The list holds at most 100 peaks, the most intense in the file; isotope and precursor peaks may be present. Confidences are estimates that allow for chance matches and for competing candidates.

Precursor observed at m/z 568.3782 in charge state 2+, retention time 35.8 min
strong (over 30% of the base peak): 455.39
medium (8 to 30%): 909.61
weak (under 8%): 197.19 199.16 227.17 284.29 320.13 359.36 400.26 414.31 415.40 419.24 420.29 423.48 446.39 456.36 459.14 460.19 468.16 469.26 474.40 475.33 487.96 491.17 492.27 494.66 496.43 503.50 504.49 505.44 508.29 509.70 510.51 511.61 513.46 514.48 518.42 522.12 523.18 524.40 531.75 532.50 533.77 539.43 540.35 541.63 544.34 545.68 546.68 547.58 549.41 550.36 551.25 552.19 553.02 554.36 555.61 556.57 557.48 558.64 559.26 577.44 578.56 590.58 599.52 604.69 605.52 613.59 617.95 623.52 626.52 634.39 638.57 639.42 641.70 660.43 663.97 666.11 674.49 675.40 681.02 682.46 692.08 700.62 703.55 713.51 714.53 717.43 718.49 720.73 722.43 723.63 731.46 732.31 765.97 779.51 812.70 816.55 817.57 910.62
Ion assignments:
| m/z | ion |
|---|---|
| 414.31 | y4 |
| 713.51 | y7 |
| 909.61 | y9 |
| 455.39 | y9 2+ |
| 227.17 | b2 |
| 722.43 | b7 |
| 199.16 | a2 |
| 415.40 | y4 isotope |
| 714.53 | y7 isotope |
| 723.63 | b7 isotope |
| 910.62 | y9 isotope |
Putative peptide: LIPVSLVPLGK
Reliability: fairly confident
Theoretical neutral mass: 1134.7376 Da | Mass error: +3.7 ppm | Neutral mass: 1134.742 Da | Residues the ladder does not order: P3-V4, S5-V7, P8-K11

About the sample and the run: Biological source: Mycobacterium tuberculosis variant bovis BCG. The proteomes of membrane vesicles (extracellular vesicles) from Mycobacterium bovis BCG were compared between two culture conditions: static culture in Sauton's medium, used for vaccine production, and planktonic culture in Mueller-Hinton II broth. Two samples came from each condition. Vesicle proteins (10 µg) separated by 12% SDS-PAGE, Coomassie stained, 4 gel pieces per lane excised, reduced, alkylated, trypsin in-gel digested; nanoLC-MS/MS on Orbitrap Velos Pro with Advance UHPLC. Experimental condition: strain: BCG; material: membrane vesicles; extract: SDS-PAGE in-gel tryptic digest. Cleavage enzyme: trypsin. The mass spectrometer was LTQ Orbitrap Velos Pro. Low-resolution MS/MS; allow 0.5 m/z on fragment masses.